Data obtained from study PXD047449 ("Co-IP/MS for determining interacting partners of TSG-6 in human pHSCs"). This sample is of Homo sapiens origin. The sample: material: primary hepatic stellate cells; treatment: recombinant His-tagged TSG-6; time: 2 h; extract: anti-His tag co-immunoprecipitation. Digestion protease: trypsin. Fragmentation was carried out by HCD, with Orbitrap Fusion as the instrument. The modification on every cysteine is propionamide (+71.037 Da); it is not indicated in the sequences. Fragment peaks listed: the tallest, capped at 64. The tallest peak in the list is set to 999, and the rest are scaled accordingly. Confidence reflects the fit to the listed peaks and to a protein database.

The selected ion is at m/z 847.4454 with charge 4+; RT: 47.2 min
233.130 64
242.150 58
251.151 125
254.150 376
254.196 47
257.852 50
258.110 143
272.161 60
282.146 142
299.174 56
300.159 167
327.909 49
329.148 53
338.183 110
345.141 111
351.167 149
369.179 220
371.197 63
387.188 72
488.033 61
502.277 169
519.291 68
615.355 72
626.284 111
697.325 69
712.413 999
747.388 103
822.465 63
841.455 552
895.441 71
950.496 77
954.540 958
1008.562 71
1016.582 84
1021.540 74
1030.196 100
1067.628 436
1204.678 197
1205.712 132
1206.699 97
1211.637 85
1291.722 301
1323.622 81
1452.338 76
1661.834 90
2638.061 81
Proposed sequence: EGISQEALHTQM(ox)LTAVQEISHLIEPLANAAR
Confidence in the match: 90%
Calculated monoisotopic mass: 3385.7300 Da; Mass error: +6.6 ppm; Bonds covered: 11 of 30; From protein: Talin-1 (TLN1, Q9Y490); Precursor neutral mass: 3385.752 Da; Residues whose order the peaks leave open: E1-I3, Q5-H9, T10-I19, A27-R31
Peak annotations: 251.151 internal LH, 258.110 internal QE, 272.161 a3, 282.146 b3-H2O, 299.174 internal AVQ, 300.159 b3, 329.148 internal QEA, 338.183 internal ISH, 345.141 internal SQE, 369.179 b4-H2O, 371.197 internal QEI, 387.188 b4, 502.277 y5, 615.355 y6, 626.284 b6-H2O, 697.325 b7-H2O, 712.413 y7, 841.455 y8, 954.540 y9, 1067.628 y10, 1204.678 y11, 1211.637 y22(2+), 1291.722 y12, 1323.622 b12-H2O